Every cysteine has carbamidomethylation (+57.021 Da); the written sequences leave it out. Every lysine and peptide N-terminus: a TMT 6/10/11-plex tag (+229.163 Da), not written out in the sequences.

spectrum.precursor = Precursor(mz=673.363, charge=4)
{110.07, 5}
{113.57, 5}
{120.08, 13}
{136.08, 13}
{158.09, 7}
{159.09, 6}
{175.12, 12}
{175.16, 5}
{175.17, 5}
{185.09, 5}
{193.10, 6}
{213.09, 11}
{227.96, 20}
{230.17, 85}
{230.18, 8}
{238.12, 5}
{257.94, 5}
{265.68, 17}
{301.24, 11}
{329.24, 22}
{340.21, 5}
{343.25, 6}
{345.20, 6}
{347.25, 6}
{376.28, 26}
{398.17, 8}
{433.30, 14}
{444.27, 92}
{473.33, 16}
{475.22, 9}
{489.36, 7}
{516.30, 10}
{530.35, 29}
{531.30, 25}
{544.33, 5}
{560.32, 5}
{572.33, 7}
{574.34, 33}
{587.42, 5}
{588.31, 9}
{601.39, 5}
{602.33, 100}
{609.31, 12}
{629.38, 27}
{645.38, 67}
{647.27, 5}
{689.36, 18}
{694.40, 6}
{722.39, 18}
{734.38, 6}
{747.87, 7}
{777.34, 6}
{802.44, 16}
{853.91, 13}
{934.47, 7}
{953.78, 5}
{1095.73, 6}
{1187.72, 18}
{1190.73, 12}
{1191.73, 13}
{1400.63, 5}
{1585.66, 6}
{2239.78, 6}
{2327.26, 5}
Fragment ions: 230.17 is cleaved tag; 265.68 is y3++; 345.20 is b1; 376.28 is y1; 433.30 is y2; 530.35 is y3; 747.87 is b10++; 777.34 is b5; 853.91 is b12++
Hits:
1) DTSEDGSESKPDLIDLPGK [0.90]
Mods: only the fixed ones
Chemical formula: C107[13C]12H195N24[15N]3O42
Calculated monoisotopic mass: 2689.4267 Da
Cleavages seen: 7 of 18
Protein: Regulator of chromosome condensation (Rcc1, P25171)
Position in protein: 109-127
Species: Drosophila melanogaster
Observed mass: 2689.423 Da
Stretches of unproven order: T2-D5, G6-K10, P11-D12, L13-L16

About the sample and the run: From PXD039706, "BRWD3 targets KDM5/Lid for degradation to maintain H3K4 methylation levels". The sample is from Drosophila melanogaster. Conditions of this sample: material: embryos; time: 18-24 h after egg laying; extract: anti-HA immunoprecipitation; mixed conditions: BRWD3-HA IP and Oregon-R control IP, 3 replicates each. The proteins had been digested by trypsin. These are HCD spectra acquired on Orbitrap Fusion.